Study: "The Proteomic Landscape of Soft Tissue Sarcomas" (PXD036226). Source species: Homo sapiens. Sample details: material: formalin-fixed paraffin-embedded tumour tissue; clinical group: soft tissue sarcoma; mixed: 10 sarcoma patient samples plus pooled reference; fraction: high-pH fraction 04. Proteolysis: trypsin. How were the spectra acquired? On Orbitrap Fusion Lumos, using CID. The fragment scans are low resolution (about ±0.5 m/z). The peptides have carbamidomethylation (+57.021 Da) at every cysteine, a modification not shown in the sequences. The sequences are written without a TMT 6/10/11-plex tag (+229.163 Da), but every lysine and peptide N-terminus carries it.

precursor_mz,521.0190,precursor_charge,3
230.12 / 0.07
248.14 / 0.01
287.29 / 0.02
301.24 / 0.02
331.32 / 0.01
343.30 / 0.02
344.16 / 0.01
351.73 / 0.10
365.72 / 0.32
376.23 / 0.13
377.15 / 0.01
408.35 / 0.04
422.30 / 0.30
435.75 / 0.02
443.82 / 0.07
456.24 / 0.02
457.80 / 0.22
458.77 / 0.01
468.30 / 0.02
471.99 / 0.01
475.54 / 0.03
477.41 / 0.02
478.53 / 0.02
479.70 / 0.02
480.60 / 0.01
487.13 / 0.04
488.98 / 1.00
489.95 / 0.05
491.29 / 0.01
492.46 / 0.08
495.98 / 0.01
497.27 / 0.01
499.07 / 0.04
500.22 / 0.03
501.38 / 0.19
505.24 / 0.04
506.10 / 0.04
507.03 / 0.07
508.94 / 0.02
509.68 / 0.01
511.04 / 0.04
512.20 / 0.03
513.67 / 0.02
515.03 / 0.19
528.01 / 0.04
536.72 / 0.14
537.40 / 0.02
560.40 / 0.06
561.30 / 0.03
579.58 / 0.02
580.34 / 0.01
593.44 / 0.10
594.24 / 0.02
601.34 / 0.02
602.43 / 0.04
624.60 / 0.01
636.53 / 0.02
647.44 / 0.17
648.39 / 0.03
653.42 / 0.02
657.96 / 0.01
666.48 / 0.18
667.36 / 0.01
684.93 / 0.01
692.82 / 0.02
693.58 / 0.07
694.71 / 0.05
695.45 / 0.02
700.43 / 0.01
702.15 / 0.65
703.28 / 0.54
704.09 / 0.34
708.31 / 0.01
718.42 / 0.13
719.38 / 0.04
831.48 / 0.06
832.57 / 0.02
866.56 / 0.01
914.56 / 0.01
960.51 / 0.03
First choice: KE[Methyl]LASALK, strong
Modifications: methylation on E2
Precursor mass error: +8.5 ppm
Intensity explained: 34%
Backbone bonds with an ion: 6 of 7
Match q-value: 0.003
Residues whose order the peaks leave open: K1-E2
Peak identities: 365.72 (b2^2), 422.30 (b3^2), 457.80 (b4^2), 501.38 (b5^2), 515.03 (prec-H2O^3), 647.44 (y4), 536.72 (b6^2), 376.23 (y1), 718.42 (y5), 593.44 (b7^2), 492.46 (b5-H2O^2), 560.40 (y3), 831.48 (y6), 719.38 (y5 iso1), 561.30 (y3 iso1), 648.39 (y4 iso1), 832.57 (y6 iso1), 377.15 (y1 iso1)